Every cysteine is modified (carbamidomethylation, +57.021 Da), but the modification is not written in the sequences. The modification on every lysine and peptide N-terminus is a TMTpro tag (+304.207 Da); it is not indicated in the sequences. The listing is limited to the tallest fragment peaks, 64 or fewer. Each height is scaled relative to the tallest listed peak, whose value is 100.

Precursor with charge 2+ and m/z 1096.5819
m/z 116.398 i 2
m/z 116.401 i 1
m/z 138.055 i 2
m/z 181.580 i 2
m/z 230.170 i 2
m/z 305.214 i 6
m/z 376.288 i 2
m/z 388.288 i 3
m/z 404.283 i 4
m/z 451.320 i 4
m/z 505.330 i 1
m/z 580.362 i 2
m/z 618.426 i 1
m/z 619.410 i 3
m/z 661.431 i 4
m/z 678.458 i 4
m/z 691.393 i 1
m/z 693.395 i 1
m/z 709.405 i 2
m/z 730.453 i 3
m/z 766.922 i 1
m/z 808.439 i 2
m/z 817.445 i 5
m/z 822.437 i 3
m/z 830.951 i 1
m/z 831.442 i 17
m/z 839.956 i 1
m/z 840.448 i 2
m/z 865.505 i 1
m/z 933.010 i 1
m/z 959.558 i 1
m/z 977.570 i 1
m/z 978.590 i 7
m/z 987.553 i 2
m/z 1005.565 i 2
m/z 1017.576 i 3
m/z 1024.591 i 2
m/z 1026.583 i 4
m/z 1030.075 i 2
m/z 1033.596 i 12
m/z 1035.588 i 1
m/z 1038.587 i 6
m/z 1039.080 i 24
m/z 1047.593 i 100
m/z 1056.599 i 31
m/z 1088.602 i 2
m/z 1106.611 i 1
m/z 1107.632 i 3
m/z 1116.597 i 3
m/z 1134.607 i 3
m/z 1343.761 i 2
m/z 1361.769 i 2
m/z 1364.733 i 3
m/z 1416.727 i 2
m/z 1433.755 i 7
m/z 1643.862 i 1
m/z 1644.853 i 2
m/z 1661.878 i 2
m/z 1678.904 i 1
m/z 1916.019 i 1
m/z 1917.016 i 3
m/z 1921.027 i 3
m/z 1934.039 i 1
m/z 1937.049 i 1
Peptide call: VTRS[+79.9663]QEELREEK
ID confidence: 0.99
Mods: phosphorylation on S4; Elemental formula: C77[13C]14H157N22[15N]4O33P; Calculated monoisotopic mass: 2191.1495 Da; Precursor error: -0.1 ppm; Bond coverage: 10 of 11; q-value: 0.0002; Neutral mass: 2191.149 Da; Stretches of unproven order: Q5-E6
Peak annotations:
m/z 116.398 i 2 annotation ?
m/z 116.401 i 1 annotation ?
m/z 138.055 i 2 annotation ?
m/z 181.580 i 2 annotation ?
m/z 230.170 i 2 annotation ?
m/z 305.214 i 6 annotation tag ion
m/z 376.288 i 2 annotation a1
m/z 388.288 i 3 annotation ?
m/z 404.283 i 4 annotation b1
m/z 451.320 i 4 annotation y1
m/z 505.330 i 1 annotation b2
m/z 580.362 i 2 annotation y2
m/z 618.426 i 1 annotation ?
m/z 619.410 i 3 annotation ?
m/z 661.431 i 4 annotation b3
m/z 678.458 i 4 annotation ?
m/z 691.393 i 1 annotation y3-H2O
m/z 693.395 i 1 annotation b9-H3PO4(2+)
m/z 709.405 i 2 annotation y3
m/z 730.453 i 3 annotation b4-H3PO4
m/z 766.922 i 1 annotation ?
m/z 808.439 i 2 annotation ?
m/z 817.445 i 5 annotation ?
m/z 822.437 i 3 annotation b11-H3PO4(2+)
m/z 830.951 i 1 annotation ?
m/z 831.442 i 17 annotation ?
m/z 839.956 i 1 annotation ?
m/z 840.448 i 2 annotation ?
m/z 865.505 i 1 annotation y4
m/z 933.010 i 1 annotation ?
m/z 959.558 i 1 annotation ?
m/z 977.570 i 1 annotation ?
m/z 978.590 i 7 annotation y5
m/z 987.553 i 2 annotation b6-H3PO4
m/z 1005.565 i 2 annotation ?
m/z 1017.576 i 3 annotation ?
m/z 1024.591 i 2 annotation ?
m/z 1026.583 i 4 annotation ?
m/z 1030.075 i 2 annotation ?
m/z 1033.596 i 12 annotation ?
m/z 1035.588 i 1 annotation ?
m/z 1038.587 i 6 annotation ?
m/z 1039.080 i 24 annotation ?
m/z 1047.593 i 100 annotation prec-H3PO4(2+)
m/z 1056.599 i 31 annotation ?
m/z 1088.602 i 2 annotation ?
m/z 1106.611 i 1 annotation ?
m/z 1107.632 i 3 annotation y6
m/z 1116.597 i 3 annotation b7-H3PO4
m/z 1134.607 i 3 annotation ?
m/z 1343.761 i 2 annotation ?
m/z 1361.769 i 2 annotation ?
m/z 1364.733 i 3 annotation y8
m/z 1416.727 i 2 annotation ?
m/z 1433.755 i 7 annotation y9-H3PO4
m/z 1643.862 i 1 annotation b11-H3PO4
m/z 1644.853 i 2 annotation b11-H3PO4 iso1
m/z 1661.878 i 2 annotation ?
m/z 1678.904 i 1 annotation ?
m/z 1916.019 i 1 annotation ?
m/z 1917.016 i 3 annotation ?
m/z 1921.027 i 3 annotation ?
m/z 1934.039 i 1 annotation ?
m/z 1937.049 i 1 annotation ?

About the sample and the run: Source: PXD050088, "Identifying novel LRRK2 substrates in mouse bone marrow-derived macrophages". This sample is of Mus musculus origin. Protease used: trypsin. MS instrument: Orbitrap Eclipse | fragmentation: HCD.